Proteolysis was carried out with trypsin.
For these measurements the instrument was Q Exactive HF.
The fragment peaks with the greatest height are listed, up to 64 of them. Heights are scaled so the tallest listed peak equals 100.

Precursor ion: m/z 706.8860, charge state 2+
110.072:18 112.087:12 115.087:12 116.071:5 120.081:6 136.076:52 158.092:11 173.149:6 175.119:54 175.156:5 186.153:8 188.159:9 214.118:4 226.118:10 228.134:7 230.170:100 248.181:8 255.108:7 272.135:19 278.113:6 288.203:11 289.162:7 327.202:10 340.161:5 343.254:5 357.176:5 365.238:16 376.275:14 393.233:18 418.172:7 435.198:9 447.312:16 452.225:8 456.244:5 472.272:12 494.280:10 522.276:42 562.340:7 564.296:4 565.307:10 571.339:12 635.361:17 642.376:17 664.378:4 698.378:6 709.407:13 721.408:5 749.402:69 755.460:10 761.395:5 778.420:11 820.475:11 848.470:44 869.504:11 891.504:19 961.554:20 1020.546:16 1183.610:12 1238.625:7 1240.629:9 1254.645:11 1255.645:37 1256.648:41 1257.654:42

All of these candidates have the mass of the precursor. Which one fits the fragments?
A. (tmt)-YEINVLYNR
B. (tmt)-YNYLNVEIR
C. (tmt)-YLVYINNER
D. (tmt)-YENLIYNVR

Option A: (tmt)-YEINVLYNR.

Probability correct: 99%
Matched peaks: {"tag ion": 230.170, "b4+": 749.402, "y1+": 175.119, "Imm-Y": 136.076, "b5+": 848.470, "b2+": 522.276, "b6+": 961.554, "y7+": 891.504, "y2-NH3+": 272.135, "b1+": 393.233, "b3+": 635.361, "y8+": 1020.546, "a1+": 365.238, "Imm-R-NH3": 112.087, "y1-NH3+": 158.092, "a5+": 820.475, "y6+": 778.420, "y4+": 565.307, "a2+": 494.280, "int. INV": 327.202, "y3-NH3+": 435.198, "y3+": 452.225, "y2+": 289.162, "int. IN": 228.134, "precursor-NH3++": 698.378, "int. YN": 278.113, "int. EINV": 456.244, "int. EIN": 357.176, "y6-NH3+": 761.395, "a4+": 721.408, "int. NV": 214.118, "y5+": 664.378}
Another precursor seems to contribute: (tmt)-NQVALNPQNTVFDAK(tmt)/3 at m/z 706.39, with y1+ 376.275, y2+ 447.312, b2+ 472.272, y3+ 562.340, b3+ 571.339, b4+ 642.376, y4+ 709.407, b5+ 755.460, b6+ 869.504